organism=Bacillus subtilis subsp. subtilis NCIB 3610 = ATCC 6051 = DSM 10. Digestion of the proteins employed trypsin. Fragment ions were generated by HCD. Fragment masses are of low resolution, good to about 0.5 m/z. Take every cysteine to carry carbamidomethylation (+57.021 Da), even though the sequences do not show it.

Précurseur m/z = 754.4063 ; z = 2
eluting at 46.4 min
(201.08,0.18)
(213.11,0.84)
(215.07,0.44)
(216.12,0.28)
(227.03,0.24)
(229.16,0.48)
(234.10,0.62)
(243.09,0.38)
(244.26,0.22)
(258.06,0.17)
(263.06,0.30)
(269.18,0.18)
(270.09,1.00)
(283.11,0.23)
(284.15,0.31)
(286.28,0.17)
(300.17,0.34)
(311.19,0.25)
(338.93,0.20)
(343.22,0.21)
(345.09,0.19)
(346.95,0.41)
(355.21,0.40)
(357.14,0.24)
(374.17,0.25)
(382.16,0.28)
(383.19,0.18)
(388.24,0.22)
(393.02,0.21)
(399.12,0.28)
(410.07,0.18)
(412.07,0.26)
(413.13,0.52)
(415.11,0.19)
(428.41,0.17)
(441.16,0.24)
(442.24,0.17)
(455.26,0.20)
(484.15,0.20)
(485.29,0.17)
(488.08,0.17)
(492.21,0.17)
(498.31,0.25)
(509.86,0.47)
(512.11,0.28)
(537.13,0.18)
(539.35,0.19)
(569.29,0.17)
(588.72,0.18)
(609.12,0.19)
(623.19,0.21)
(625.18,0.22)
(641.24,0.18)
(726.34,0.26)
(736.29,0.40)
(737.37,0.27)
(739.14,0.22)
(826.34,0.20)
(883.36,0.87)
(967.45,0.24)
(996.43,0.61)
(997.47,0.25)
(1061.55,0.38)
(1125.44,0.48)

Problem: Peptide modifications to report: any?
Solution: Modifications to report: none.

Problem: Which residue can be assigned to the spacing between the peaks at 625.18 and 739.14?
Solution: Peak-to-peak difference 113.96; matches asparagine (N), residue mass 114.04.

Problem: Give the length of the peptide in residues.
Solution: Length: 14 residues.

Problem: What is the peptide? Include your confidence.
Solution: VLGLELGSNDYISK
Confidence in the match: 99%

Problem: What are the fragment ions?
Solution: {"y2+": 234.10, "y3+": 346.95, "y5+": 625.18, "y6+": 739.14, "y7+": 826.34, "y8+": 883.36, "y9+": 996.43, "y10+": 1125.44, "b2+": 213.11, "b3+": 270.09, "b4+": 383.19, "b5+": 512.11, "y4-H2O+": 492.21, "a4+": 355.21, "a5+": 484.15, "y9+ 13C": 997.47}

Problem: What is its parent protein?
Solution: Transcriptional regulatory protein CssR (cssR, O32192), residues 89 to 102.

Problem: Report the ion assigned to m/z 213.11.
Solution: The ion at m/z 213.11 is b2+, corresponding to the first 2 residues (VL), charge 1+.

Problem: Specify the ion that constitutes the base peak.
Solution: m/z 270.09 is labelled b3+, which refers to the first 3 residues (VLG), charge 1+.